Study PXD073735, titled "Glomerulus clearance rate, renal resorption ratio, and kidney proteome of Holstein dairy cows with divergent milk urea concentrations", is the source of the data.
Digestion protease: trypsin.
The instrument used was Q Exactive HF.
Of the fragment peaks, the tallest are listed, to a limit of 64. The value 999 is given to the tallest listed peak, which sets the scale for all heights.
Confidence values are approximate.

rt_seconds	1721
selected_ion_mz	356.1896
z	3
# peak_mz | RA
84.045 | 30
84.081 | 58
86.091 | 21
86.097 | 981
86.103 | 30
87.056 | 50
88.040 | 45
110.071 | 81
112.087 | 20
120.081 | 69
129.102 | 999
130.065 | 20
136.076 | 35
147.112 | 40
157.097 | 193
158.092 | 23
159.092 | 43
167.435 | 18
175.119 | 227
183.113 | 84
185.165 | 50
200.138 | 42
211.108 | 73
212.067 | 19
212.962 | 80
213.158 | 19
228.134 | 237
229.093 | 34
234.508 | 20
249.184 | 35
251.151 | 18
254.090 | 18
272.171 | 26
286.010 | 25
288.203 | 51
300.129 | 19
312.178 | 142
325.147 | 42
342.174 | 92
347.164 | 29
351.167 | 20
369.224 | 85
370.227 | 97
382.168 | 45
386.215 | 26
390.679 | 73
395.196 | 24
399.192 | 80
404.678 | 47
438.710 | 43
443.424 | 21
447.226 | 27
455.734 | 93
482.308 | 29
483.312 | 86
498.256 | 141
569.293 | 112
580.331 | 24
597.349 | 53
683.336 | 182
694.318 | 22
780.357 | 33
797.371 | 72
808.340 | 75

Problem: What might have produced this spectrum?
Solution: {"GVLNNAWHR": "99%"}

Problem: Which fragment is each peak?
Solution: [(129.102, "a_2"), (86.097, "imm. L/I"), (228.134, "internal-LN"), (175.119, "y_1"), (157.097, "b_2"), (683.336, "y_5"), (312.178, "y_2"), (498.256, "y_3"), (455.734, "y_7 2+"), (342.174, "y_5 2+"), (110.071, "imm. H"), (399.192, "y_6 2+"), (390.679, "y_6-NH3 2+"), (797.371, "y_6"), (87.056, "imm. N"), (185.165, "internal-VL-CO"), (159.092, "imm. W"), (200.138, "internal-LN-CO"), (229.093, "internal-NN"), (780.357, "y_6-NH3"), (447.226, "y_7-NH3 2+"), (158.092, "y_1-NH3"), (112.087, "imm. R-NH3"), (213.158, "internal-VL"), (300.129, "internal-NNA")]

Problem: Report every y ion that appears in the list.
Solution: y1, y2, y3, y5, y6 and y7.

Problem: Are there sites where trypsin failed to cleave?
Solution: None.